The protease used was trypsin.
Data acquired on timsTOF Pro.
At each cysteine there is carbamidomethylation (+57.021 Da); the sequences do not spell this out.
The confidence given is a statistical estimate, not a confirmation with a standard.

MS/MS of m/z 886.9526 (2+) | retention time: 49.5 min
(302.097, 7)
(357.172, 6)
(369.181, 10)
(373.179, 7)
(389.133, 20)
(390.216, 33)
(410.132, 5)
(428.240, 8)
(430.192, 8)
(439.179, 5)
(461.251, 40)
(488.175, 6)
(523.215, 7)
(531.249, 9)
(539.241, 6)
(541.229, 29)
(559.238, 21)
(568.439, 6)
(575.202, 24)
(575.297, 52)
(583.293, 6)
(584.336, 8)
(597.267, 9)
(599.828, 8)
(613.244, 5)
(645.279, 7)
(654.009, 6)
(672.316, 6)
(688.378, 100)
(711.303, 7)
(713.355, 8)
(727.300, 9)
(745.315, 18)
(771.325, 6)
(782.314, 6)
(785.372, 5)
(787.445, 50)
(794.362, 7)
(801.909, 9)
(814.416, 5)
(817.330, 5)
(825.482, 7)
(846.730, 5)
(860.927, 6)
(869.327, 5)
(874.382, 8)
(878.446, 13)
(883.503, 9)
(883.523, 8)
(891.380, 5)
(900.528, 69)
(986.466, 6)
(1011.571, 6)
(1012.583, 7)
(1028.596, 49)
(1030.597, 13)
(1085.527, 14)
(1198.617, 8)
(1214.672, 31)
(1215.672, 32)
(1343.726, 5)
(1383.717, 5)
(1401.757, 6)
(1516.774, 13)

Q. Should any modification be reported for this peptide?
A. None.

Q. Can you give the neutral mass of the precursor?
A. 1771.891 Da, found by subtracting 1.00728 from the m/z and multiplying the difference by 2.

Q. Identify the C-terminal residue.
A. K = lysine.

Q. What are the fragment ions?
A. 390.216 y3 +WGK, 461.251 y4 +A, 575.297 y5 +N, 688.378 y6 +L, 787.445 y7 +V, 900.528 y8 +L, 1028.596 y9 +Q, 1214.672 y10 +W, 1343.726 y11 +E, 801.909 y14++ +SDG, 430.192 b5, 559.238 b6 +E, 745.315 b7 +W, 986.466 b9 +QL, 1085.527 b10 +V, 1198.617 b11 +L, 1383.717 b13 +NA, 883.503 y8-NH3, 1011.571 y9-NH3, 541.229 b6-H2O, 727.300 b7-H2O, 878.446 prec-NH3++, 302.097 int DGE, 389.133 int SDGE, 1012.583 y9-NH3 M+1, 1215.672 y10 M+1

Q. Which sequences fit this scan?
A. GLSDGEWQLVLNAWGK, 99%

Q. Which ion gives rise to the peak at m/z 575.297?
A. The ion y5 accounts for m/z 575.297: the last 5 residues (NAWGK), charge 1+.